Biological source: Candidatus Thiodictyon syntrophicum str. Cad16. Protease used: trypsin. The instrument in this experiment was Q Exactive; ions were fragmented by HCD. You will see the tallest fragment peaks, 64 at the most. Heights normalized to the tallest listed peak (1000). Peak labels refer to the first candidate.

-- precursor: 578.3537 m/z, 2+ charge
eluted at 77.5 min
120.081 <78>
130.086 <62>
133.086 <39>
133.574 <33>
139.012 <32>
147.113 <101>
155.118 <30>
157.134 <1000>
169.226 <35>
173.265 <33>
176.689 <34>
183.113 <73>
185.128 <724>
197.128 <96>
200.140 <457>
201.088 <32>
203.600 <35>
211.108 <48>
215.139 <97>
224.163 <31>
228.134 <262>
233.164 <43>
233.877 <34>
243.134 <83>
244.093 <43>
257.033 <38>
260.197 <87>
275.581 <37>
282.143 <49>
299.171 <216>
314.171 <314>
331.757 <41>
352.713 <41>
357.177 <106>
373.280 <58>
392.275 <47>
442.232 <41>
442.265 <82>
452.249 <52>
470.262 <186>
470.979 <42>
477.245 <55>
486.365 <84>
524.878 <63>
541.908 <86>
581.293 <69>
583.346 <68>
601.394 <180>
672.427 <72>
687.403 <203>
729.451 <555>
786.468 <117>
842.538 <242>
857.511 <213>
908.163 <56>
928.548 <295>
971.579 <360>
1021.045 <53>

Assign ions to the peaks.
147.113: y1 +K; 260.197: y2 +I; 373.280: y3 +L; 486.365: y4 +L; 601.394: y5 +D; 672.427: y6 +A; 729.451: y7 +G; 842.538: y8 +I; 971.579: y9 +E; 185.128: b2 +AI; 314.171: b3 +E; 130.086: y1-NH3; 157.134: a2; 215.139: int IE-CO; 243.134: int IE; 244.093: int GAD; 357.177: int IGAD

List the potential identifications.
AIEIGADLLIK
Chance of being right: 99%
Probably co-isolated: NLAAVLANLEK, 2+, precursor 578.34. Ions: 228.134: b2; 299.171: b3; 687.403: y6; 786.468: y7; 857.511: y8; 928.548: y9